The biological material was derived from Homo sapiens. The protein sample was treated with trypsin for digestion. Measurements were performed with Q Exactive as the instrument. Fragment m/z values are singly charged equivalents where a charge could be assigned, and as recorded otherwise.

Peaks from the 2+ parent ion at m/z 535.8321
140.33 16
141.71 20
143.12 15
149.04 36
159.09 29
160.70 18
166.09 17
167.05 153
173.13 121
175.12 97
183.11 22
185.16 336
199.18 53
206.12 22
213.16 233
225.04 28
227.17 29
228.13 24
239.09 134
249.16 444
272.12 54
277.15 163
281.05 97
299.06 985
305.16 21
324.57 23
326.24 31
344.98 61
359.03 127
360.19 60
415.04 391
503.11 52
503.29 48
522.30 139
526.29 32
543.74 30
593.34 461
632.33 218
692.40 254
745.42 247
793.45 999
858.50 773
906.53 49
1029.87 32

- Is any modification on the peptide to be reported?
  None to report.

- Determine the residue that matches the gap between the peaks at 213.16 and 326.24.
  Peak-to-peak difference 113.08; matches leucine or isoleucine (L/I), residue mass 113.08.

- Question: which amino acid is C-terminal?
  That is arginine (R).

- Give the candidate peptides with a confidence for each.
  VILLENLTR
Conf.: near certain

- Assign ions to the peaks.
  y1 = 175.12, a2 = 185.16, b2 = 213.16, b3 = 326.24, y4 = 503.29, y5 = 632.33, y6 = 745.42, y7 = 858.50

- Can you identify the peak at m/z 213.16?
  m/z 213.16 = b2; the first 2 residues (VI), charge 1+.

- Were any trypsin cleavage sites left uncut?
  None present.

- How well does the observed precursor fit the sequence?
  Compared with the calculated m/z (535.8320), the error amounts to +0.1 ppm.

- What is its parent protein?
  Cullin-7 (CUL7, Q14999), residues 932 to 940.